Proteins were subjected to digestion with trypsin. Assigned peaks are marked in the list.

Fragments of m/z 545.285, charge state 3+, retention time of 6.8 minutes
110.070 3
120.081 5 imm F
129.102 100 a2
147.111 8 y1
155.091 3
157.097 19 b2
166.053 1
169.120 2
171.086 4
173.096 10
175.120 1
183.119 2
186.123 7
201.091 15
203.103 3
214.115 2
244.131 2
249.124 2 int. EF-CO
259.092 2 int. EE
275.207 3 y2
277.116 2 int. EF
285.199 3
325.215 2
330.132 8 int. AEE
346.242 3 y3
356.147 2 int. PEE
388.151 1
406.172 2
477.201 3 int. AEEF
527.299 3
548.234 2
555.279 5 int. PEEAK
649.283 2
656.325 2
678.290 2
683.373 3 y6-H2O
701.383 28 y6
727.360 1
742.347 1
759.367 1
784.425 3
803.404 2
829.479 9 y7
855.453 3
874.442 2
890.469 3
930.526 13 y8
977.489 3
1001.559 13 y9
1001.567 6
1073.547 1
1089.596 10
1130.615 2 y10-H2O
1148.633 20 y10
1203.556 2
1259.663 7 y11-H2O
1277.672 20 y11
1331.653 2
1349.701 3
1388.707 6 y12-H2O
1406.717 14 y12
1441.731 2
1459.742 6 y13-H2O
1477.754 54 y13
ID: GVAEEFATKPEEAKK - 0.99
Mods: none | Order not shown by the fragments: G1-V2, P10-E12